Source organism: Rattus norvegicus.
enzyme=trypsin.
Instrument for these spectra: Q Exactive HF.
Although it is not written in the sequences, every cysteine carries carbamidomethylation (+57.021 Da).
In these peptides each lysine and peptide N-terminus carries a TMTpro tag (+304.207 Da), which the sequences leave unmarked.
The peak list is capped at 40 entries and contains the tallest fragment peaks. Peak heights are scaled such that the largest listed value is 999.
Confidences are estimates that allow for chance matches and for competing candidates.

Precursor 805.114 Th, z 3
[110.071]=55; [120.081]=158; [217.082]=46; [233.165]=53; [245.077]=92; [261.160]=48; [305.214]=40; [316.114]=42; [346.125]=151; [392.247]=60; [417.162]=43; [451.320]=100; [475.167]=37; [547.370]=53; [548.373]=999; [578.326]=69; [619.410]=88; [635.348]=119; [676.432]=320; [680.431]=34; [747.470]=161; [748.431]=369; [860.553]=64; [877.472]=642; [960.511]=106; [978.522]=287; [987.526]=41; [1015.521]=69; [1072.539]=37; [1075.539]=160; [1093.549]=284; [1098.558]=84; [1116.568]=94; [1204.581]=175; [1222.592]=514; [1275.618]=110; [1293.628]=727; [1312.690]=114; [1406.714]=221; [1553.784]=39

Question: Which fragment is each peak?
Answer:
m/z 451.320: y1
m/z 548.373: y2
m/z 619.410: y3
m/z 676.432: y4
m/z 747.470: y5
m/z 860.553: y6
m/z 392.247: b1
m/z 578.326: b2
m/z 635.348: b3
m/z 748.431: b4
m/z 877.472: b5
m/z 978.522: b6
m/z 1093.549: b7
m/z 1222.592: b8
m/z 1293.628: b9
m/z 1406.714: b10
m/z 1553.784: b11
m/z 960.511: b6-18
m/z 1075.539: b7-18
m/z 1204.581: b8-18
m/z 1275.618: b9-18
m/z 217.082: internal TD
m/z 233.165: internal LF-28
m/z 245.077: internal DE
m/z 261.160: internal LF
m/z 316.114: internal DEA
m/z 346.125: internal ETD
m/z 417.162: internal TDEA
m/z 475.167: internal ETDE
m/z 120.081: imm(F)
m/z 305.214: cleaved tag

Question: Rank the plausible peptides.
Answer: SWGLETDEALFLAGAPK
ID confidence: near certain, 99%